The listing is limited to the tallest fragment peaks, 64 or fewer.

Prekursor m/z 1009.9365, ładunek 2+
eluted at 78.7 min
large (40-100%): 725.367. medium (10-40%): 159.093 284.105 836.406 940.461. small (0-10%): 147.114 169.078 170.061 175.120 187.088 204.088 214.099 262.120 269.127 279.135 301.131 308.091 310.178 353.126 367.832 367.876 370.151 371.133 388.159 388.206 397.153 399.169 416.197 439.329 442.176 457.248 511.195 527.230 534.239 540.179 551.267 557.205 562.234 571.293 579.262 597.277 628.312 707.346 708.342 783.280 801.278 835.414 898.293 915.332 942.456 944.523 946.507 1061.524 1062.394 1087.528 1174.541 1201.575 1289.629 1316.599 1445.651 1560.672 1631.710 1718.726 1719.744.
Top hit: WNSADEDNFSQPGNFYK
Assignment confidence: 99%
Mods: none
Molecular formula: C90H119N23O31
Calculated monoisotopic mass: 2017.8442 Da
Error: +7.0 ppm
Backbone bonds with an ion: 14 of 16
Protein's organism: Ixodes scapularis
Measured neutral mass: 2017.858 Da
Residues whose order the peaks leave open: W1-N2, S10-Q11
Ions assigned:
147.114,y1
310.178,y2
457.248,y3
571.293,y4
628.312,y5
725.367,y6
940.461,y8
1087.528,y9
1201.575,y10
1316.599,y11
1445.651,y12
1560.672,y13
1631.710,y14
1718.726,y15
301.131,b2
388.159,b3
708.342,y6-NH3
836.406,y7-NH3
284.105,b2-NH3
370.151,b3-H2O
442.176,b4-NH3
557.205,b5-NH3
801.278,b7-NH3
1062.394,b9-NH3
262.120,NF internal
269.127,PGN internal
416.197,PGNF internal
579.262,PGNFY internal
159.093,W immonium
1719.744,y15 isotope

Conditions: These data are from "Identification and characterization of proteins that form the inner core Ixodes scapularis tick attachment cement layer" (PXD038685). Species in the dataset: Ixodes scapularis and Oryctolagus cuniculus. The sample: extract: urea protein extract, trypsin digest. Proteolysis: trypsin. The spectra were recorded on Q Exactive HF.